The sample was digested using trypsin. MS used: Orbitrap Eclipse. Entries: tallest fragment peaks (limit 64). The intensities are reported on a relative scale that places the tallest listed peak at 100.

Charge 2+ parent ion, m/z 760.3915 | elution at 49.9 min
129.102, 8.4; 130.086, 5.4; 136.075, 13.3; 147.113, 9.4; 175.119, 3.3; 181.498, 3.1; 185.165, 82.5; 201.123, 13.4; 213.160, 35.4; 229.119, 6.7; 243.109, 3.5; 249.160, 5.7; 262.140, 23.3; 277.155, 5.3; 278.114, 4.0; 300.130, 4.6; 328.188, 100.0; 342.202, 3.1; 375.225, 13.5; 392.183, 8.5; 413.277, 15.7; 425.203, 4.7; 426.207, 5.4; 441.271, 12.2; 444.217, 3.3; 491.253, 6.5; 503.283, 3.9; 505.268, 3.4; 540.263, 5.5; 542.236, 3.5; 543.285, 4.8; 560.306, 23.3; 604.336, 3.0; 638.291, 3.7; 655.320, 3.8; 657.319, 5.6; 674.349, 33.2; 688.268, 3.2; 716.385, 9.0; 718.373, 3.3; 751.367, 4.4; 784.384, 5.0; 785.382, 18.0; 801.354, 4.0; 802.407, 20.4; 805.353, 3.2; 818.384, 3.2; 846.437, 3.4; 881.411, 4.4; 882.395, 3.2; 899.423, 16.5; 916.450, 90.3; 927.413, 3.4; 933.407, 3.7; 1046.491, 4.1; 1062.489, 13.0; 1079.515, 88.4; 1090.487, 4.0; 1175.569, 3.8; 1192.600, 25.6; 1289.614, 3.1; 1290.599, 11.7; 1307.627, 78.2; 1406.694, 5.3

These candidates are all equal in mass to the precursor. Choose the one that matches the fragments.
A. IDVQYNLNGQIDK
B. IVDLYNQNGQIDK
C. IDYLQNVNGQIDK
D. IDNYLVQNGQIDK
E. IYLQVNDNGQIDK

B = IVDLYNQNGQIDK.

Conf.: high
Peak assignments: 328.19: b3+ | 916.45: y8+ | 1079.52: y9+ | 185.17: a2+ | 1307.63: y11+ | 213.16: b2+ | 674.35: y6+ | 1192.60: y10+ | 560.31: y5+ | 262.14: y2+ | 802.41: y7+ | 785.38: y7-NH3+ | 899.42: y8-NH3+ | 413.28: a4+ | 375.23: y3+ | 201.12: internal-DL-CO | 136.08: imm(Y) | 1062.49: y9-NH3+ | 441.27: b4+ | 1290.60: y11-NH3+ | 147.11: y1+ | 392.18: internal-DLY | 129.10: y1-H2O+ | 229.12: internal-DL | 491.25: internal-VDLY | 249.16: internal-LY-CO | 657.32: y6-NH3+ | 540.26: y9++ | 130.09: y1-NH3+ | 1406.69: y12+ | 277.16: internal-LY | 300.13: internal-QNG | 278.11: internal-YN | 503.28: y4+ | 1175.57: y10-NH3+ | 243.11: internal-NQ | 846.44: b7+ | 718.37: b6+ | 1289.61: y11-H2O+ | 604.34: b5+